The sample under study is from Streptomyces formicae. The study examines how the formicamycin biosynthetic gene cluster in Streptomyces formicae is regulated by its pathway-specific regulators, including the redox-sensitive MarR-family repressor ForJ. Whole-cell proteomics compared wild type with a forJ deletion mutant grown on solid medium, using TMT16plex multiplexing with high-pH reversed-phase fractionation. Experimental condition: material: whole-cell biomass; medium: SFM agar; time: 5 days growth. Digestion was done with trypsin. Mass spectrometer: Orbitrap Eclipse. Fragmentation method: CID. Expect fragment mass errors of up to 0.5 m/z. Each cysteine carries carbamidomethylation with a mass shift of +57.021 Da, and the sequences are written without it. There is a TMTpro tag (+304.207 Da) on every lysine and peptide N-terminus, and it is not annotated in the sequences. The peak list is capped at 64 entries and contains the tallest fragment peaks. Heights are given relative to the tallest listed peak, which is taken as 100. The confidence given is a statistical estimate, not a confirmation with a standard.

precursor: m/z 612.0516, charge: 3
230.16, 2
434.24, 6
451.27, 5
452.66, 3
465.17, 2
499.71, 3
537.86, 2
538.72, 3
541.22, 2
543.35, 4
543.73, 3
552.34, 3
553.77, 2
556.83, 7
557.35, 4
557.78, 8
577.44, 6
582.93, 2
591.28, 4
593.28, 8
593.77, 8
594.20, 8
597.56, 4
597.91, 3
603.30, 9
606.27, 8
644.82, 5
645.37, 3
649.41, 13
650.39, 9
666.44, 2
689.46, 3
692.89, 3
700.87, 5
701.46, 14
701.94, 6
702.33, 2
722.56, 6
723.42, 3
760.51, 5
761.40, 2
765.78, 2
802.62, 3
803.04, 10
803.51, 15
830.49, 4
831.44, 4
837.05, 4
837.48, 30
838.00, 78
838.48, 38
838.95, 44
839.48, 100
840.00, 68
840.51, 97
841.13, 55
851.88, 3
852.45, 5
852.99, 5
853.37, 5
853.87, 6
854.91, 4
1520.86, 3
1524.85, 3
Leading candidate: ELAAALGVRPTK
ID confidence: 90%
Chemical formula: C70[13C]14H146N18[15N]4O22
Calculated monoisotopic mass: 1833.1333 Da
Bonds covered: 6 of 11
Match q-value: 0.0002
Species: Streptomyces formicae
Neutral mass: 1833.133 Da
Residues whose order the peaks leave open: L2-A4, L6-R9
Peaks accounted for: 451.27 y1, 537.86 y7++, 552.34 y2, 593.28 b9++, 606.27 parent-H2O+++, 649.41 y3, 689.46 b4, 700.87 y11++, 760.51 b5, 761.40 b5 13C